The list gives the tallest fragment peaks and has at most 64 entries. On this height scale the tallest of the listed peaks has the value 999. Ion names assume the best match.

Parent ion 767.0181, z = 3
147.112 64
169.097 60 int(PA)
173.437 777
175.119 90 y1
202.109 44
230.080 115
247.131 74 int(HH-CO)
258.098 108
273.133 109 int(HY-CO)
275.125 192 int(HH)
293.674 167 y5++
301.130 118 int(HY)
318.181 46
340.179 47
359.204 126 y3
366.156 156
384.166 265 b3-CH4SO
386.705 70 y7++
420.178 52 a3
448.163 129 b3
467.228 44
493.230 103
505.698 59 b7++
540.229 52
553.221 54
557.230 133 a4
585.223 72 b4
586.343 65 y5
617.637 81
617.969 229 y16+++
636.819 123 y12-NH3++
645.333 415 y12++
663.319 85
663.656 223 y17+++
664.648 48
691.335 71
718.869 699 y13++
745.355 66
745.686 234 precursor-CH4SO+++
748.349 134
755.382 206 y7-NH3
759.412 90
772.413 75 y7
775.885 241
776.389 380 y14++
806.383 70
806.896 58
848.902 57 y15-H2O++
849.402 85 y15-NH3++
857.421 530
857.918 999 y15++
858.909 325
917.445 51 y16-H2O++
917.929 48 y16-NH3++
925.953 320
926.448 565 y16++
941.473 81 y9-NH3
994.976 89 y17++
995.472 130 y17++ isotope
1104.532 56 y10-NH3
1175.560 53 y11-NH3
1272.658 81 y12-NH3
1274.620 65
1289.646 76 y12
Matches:
1. YM(ox)HHYN(deam)FPAYSVGEARPSR [high, 95%]
Modifications: oxidation on M2 and deamidation on N6 | Mass error: +2.1 ppm | Share of listed intensity explained: 64% | Bonds covered: 10 of 18 | Observed mass: 2298.032 Da

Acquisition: The sample analysed here came from Clostridioides difficile 630. Sample conditions: strain: 630; material: cell lysate; extract: RNA-bait pull-down eluate (streptavidin beads). Digestion: trypsin. Peptides were fragmented with HCD and the spectra were recorded on Orbitrap Fusion.